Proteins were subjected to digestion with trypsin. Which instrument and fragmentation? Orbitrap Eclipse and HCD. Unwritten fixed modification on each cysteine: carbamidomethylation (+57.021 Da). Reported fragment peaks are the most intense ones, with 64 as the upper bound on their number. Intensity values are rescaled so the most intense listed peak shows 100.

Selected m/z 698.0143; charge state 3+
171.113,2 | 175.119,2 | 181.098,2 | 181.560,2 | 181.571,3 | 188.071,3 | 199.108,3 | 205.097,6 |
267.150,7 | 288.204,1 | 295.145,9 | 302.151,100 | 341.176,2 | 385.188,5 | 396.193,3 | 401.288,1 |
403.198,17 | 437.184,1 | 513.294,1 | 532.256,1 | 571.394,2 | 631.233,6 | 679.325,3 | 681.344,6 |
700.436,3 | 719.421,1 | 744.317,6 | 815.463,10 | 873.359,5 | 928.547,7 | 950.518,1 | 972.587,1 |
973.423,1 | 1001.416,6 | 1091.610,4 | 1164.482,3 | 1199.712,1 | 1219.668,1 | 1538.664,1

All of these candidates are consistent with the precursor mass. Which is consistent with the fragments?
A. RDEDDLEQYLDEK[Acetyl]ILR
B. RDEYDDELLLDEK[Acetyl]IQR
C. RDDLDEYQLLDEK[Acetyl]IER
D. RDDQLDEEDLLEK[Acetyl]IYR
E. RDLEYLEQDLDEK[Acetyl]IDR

RDEDDLEQYLDEK[Acetyl]ILR, option A. b and y ions matched: 15 for A, 1 for B, 2 for C, 3 for D and 1 for E.

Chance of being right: 0.99
Annotation:
ion	m/z
y1	175.119
y2	288.204
y3	401.288
y4	571.394
y5	700.436
y6	815.463
y7	928.547
y8	1091.610
y9	1219.668
b5	631.233
b6	744.317
b7	873.359
b7(2+)	437.184
b8	1001.416
b9	1164.482
a8	973.423